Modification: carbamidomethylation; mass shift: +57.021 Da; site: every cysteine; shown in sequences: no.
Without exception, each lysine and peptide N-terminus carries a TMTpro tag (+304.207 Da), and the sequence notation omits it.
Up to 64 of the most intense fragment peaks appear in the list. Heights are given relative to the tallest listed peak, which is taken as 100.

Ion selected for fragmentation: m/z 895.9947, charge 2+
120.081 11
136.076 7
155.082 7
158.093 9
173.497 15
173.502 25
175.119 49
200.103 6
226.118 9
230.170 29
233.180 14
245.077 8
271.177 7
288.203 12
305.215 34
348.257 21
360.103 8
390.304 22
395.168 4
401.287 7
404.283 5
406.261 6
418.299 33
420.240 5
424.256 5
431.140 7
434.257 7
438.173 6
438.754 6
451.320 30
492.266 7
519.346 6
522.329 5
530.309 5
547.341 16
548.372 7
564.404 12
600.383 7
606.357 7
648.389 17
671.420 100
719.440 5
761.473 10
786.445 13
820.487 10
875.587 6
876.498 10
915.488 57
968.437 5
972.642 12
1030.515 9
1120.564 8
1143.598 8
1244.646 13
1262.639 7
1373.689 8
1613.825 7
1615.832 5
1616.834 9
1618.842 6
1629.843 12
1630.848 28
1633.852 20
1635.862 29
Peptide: LETLDEDAAQLLR, probability 99%
Elemental formula: C71[13C]7H132N18[15N]2O27
Matched intensity: 54%
Bond coverage: 12 of 12
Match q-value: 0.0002
Protein match: Carbohydrate sulfotransferase (Chst12, A0A8I5ZQK5)
Position in protein: 347-359
Taxon: Rattus norvegicus
Neutral mass: 1789.975 Da
Order not fixed by the main ion series: none
Interpreted peaks: 158.093 y1-NH3; 175.119 y1; 200.103 int. AQ; 245.077 int. DE; 271.177 y2-NH3; 288.203 y2; 305.215 tag ion; 360.103 int. DED; 390.304 a1; 401.287 y3; 418.299 b1; 431.140 int. DEDA; 519.346 a2; 547.341 b2; 600.383 y5; 648.389 b3; 671.420 y6; 761.473 b4; 786.445 y7; 876.498 b5; 915.488 y8; 1030.515 y9; 1120.564 b7; 1143.598 y10; 1244.646 y11; 1262.639 b9; 1373.689 y12

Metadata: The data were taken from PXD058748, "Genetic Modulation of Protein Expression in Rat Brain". Sample: Rattus norvegicus. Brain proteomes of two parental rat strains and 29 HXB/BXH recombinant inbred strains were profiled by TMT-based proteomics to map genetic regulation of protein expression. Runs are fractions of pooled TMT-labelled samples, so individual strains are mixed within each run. Conditions of this sample: material: whole brain. Digestion: trypsin. Acquisition details: instrument Orbitrap Fusion, fragmentation HCD.